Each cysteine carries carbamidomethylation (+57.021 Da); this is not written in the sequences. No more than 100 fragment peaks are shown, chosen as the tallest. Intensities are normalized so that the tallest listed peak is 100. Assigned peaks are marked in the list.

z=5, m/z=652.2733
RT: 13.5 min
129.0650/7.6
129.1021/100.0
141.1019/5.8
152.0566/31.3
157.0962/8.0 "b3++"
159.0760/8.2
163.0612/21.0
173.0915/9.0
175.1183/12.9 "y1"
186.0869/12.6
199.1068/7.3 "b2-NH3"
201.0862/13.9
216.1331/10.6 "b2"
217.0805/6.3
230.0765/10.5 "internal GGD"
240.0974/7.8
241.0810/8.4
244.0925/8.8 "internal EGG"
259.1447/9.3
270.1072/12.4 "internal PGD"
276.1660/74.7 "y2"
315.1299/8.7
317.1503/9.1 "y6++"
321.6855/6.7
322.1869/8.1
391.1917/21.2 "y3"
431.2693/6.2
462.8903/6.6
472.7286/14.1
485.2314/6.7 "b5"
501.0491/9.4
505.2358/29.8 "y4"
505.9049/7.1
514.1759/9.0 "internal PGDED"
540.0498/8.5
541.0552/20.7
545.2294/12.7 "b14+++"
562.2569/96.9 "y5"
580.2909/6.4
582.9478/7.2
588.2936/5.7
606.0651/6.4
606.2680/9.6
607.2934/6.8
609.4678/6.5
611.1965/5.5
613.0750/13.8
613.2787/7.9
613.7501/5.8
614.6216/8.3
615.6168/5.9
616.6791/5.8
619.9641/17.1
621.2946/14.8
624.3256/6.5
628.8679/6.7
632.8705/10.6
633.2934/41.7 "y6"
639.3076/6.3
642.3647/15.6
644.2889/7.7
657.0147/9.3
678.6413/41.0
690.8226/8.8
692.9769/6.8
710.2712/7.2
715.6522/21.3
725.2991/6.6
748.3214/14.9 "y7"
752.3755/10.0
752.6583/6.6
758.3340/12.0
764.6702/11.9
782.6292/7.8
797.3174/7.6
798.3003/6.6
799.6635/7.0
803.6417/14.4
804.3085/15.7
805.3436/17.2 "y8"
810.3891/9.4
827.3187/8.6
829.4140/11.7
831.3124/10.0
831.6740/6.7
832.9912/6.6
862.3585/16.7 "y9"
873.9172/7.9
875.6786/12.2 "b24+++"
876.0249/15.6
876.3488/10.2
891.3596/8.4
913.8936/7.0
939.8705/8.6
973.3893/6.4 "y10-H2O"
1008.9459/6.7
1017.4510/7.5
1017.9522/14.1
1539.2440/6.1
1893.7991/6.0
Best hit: KSPGDEDDKDCKEEEN(+0.98)KSSSEGGDAGNDTR [0.55]; else KSPGDEDDKDCKEEENKSSSEGGDAGNDTR picked at isotope +1 [0.35]
Either deamidation, or the instrument picked a heavier isotope.
From protein: Hepatoma-derived growth factor-related protein 3 (HDGFL3, Q9Y3E1); Position in protein: 161-190

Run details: In terms of species, the sample is from Homo sapiens. Sample conditions: clinical group: histologically normal; time: fetal; material: testis; extract: basic reversed-phase peptide fractionation; method: basic reversed-phase fractionation, LTQ Orbitrap Elite; fraction: 19. The protease used was trypsin. Fragmentation by HCD.